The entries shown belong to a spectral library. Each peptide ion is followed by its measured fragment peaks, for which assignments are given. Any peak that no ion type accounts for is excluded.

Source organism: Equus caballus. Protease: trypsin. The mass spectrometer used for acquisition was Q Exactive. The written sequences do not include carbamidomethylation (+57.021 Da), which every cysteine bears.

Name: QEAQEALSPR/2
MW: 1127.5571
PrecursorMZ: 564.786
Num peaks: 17
175.119 806 y_1
200.103 554 int(AQ)
230.114 453 a_2
240.098 744 b_2-H2O
241.082 808 b_2-NH3
255.145 716 y_2-NH3
258.109 435 b_2
272.172 498 y_2
311.135 350 b_3-H2O
312.119 660 b_3-NH3
329.145 606 b_3
359.204 793 y_3
472.288 628 y_4
543.326 999 y_5
672.370 839 y_6
800.426 413 y_7
871.466 789 y_8
Certainty: 99%

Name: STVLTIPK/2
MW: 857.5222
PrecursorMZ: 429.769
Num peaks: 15
130.087 90 y_1-NH3
147.113 188 y_1
161.092 246 a_2
171.077 145 b_2-H2O
189.087 188 b_2
226.155 176 y_2-H2O
244.166 999 y_2
270.145 116 b_3-H2O
288.156 18 b_3
296.197 163 int(TVL-H2O)
314.207 140 int(TVL)
357.250 62 y_3
458.297 70 y_4
571.382 129 y_5
670.451 74 y_6
Certainty: 99%